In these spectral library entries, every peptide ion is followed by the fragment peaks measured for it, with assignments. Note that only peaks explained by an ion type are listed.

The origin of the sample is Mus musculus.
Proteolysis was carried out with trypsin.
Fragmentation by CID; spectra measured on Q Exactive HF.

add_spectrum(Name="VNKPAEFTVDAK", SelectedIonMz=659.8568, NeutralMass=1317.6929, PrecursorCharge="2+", mzs=[243.145,325.186,333.174,342.212,432.246,445.208,533.289,551.282,639.347,645.322,680.363,786.410,791.399,809.406,880.443,887.461,959.483,977.495,1101.558,1105.591,1219.636,1318.702], intensities=[3.5,7.2,3.7,6.3,3.9,3.0,7.4,2.2,1.7,4.9,8.9,1.8,2.7,6.2,7.5,5.2,4.6,100.0,7.3,40.8,9.0,76.0], ion=["int NK","b3-NH3","y3","b3","y4","int PAEF","y5","b10++","b6","int PAEFTV","y6","b7","y7-H2O","y7","y8","b8","y9-H2O","y9","b10","y10","y11","precursor"])
Certainty: 0.99

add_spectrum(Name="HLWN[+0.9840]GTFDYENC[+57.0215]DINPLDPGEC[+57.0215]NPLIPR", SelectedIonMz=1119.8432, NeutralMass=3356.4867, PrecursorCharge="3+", mzs=[272.173,385.253,440.216,558.197,595.392,609.286,634.306,709.435,710.325,730.870,731.377,857.398,869.467,972.424,1055.529,1135.484,1152.586,1267.606,1268.610,1477.748,1591.786,1653.630,1766.717,1880.754,1977.830,2188.901,2205.919,2359.982,2973.282,3086.354], intensities=[45.5,9.2,4.3,3.7,17.8,2.6,5.5,6.5,2.1,2.0,2.1,4.3,12.7,5.6,2.1,4.0,100.0,18.8,22.3,74.8,14.9,5.8,18.8,27.6,3.0,6.2,50.1,6.7,5.7,39.2], ion=["y2","y3","int DINP","int PGEC[+57.0215]N","y5","b5","y11++","y6","b6","y13-NH3++","y13-NH3++ isotope","b7","y7","b8","y9","b9","y10","y11","y11 isotope","y13","y14","b13","b14","b15","b16","b18-NH3","b18","b20","b25","b26"])
Certainty: 0.90

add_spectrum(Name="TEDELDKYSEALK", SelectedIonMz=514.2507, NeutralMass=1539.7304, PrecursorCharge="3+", mzs=[260.194,331.234,346.128,477.258,547.311,710.362,720.349,820.468,1066.575,1310.650], intensities=[34.7,41.3,24.8,25.7,85.0,37.1,30.3,25.1,44.4,100.0], ion=["y2","y3","b3","y8++","y5","y6","y12++","y7-H2O","y9","y11"])
Certainty: 0.99